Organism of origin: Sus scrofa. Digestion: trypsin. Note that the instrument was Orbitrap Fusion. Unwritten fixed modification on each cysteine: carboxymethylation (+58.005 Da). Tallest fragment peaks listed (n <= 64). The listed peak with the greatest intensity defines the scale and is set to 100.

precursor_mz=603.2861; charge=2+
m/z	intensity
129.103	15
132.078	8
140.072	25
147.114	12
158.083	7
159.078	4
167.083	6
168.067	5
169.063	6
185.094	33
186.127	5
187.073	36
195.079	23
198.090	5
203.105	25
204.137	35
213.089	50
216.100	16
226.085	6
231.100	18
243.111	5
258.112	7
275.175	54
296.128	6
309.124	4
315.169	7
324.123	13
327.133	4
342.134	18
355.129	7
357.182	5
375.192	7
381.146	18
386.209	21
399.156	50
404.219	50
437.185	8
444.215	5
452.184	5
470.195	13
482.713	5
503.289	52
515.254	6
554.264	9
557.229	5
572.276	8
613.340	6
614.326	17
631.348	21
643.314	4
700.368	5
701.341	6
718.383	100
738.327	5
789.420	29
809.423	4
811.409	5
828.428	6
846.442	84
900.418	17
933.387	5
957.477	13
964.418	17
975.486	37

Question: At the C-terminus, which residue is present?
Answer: It is lysine (K).

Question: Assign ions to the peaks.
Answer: 147.114 -> y1 | 204.137 -> y2 | 275.175 -> y3 | 404.219 -> y4 | 503.289 -> y5 | 631.348 -> y6 | 718.383 -> y7 | 789.420 -> y8 | 846.442 -> y9 | 975.486 -> y10 | 231.100 -> b2 | 129.103 -> y1-H2O | 186.127 -> y2-H2O | 386.209 -> y4-H2O | 613.340 -> y6-H2O | 614.326 -> y6-NH3 | 700.368 -> y7-H2O | 828.428 -> y9-H2O | 957.477 -> y10-H2O | 213.089 -> b2-H2O | 342.134 -> b3-H2O | 399.156 -> b4-H2O | 470.195 -> b5-H2O | 557.229 -> b6-H2O | 203.105 -> a2 | 159.078 -> internal AS | 169.063 -> internal EG-H2O | 187.073 -> internal EG | 198.090 -> internal SQ-H2O | 216.100 -> internal SQ | 258.112 -> internal EGA | 315.169 -> internal SQV | 357.182 -> internal QVE | 444.215 -> internal SQVE

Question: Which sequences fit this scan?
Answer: ETEGASQVEAGK, 99%

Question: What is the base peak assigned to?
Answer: That peak, m/z 718.383, is y7: the last 7 residues (SQVEAGK), charge 1+.

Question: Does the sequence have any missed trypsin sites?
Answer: Zero missed sites.